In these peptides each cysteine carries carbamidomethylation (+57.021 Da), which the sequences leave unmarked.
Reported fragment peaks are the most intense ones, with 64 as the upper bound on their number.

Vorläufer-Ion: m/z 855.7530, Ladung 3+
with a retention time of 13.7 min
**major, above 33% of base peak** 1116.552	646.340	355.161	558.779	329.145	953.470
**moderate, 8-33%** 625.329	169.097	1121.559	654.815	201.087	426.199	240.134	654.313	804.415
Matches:
#1 AEQPAKAEQPAADAAPTNGTPATTEK [0.90]
Formula: C107H173N31O42
Calculated mass: 2564.2354 Da
Explained intensity: 100%
Bonds covered: 10 of 25
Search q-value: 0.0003
Neutral mass: 2564.237 Da
Stretches of unproven order: A1-E2, A5-K6, A7-Q9, P10-A11, A12-D13, P16-N18, G19-T20, P21-K26
Ion assignments: y6 646.34, y8 +GT 804.42, y11 +PTN 1116.55, y11++ 558.78, b2 +AE 201.09, b3 +Q 329.15, b4 +P 426.20, b6 +AK 625.33, b9 +AEQ 953.47, b11 +PA 1121.56, b13++ +AD 654.31, internal PA 169.10, internal PAA 240.13, internal EQP 355.16, b13++ 13C 654.82

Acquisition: Sample conditions: material: biological traces on historical clothing; extract: SDS-PAGE single band, trypsin digest. Protein cleavage by trypsin. Instrument: Orbitrap Astral.